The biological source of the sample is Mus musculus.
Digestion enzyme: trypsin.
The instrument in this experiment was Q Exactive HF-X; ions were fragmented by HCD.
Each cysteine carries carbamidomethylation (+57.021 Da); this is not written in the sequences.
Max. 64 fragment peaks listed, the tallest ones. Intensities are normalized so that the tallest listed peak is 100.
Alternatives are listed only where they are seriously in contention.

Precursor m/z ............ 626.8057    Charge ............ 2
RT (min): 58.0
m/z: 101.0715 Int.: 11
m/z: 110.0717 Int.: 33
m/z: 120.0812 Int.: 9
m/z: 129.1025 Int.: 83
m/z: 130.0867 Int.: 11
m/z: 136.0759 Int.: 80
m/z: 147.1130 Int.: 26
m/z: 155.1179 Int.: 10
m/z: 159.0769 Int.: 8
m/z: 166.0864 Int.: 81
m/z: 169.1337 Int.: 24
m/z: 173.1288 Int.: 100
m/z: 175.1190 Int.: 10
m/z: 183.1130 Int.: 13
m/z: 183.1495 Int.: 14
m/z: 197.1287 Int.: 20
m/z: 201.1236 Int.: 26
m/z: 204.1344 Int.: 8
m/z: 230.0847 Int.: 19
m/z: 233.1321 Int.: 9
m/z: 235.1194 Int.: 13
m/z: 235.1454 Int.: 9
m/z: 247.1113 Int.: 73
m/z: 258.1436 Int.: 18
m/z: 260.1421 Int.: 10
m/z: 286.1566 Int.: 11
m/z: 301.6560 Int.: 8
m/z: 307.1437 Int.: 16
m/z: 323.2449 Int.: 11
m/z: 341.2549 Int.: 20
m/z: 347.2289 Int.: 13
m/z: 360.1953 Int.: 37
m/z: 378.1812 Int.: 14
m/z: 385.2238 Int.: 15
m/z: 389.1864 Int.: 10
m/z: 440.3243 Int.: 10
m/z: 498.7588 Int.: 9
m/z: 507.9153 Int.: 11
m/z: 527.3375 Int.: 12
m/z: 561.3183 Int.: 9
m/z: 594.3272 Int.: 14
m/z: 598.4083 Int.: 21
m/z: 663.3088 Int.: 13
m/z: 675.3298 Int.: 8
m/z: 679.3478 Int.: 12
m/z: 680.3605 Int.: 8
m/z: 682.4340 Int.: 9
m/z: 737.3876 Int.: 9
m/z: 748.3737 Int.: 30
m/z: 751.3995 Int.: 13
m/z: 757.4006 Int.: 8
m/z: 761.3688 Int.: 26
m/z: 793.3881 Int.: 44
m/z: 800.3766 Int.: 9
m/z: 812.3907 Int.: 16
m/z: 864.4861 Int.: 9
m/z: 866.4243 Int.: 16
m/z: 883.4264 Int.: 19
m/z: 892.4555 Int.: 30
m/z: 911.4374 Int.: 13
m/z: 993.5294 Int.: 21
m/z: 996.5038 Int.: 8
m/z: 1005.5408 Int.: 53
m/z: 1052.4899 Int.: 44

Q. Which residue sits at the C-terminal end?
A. Lysine (K).

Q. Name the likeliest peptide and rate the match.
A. SLGEENFETVK (prob. 0.99)

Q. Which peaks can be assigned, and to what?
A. 120.0812 imm(F) | 129.1025 y1-H2O | 130.0867 y1-NH3 | 147.1130 y1 | 173.1288 a2 | 183.1130 b2-H2O | 201.1236 b2 | 258.1436 b3 | 347.2289 y3 | 737.3876 y6 | 866.4243 y7 | 1052.4899 y9
Apparently also in the isolation window: VM[Oxidation]LVNSMNTVK [z=2] - 247.1113 b2 | 360.1953 b3 | 679.3478 y6 | 793.3881 y7 | 892.4555 y8 | 1005.5408 y9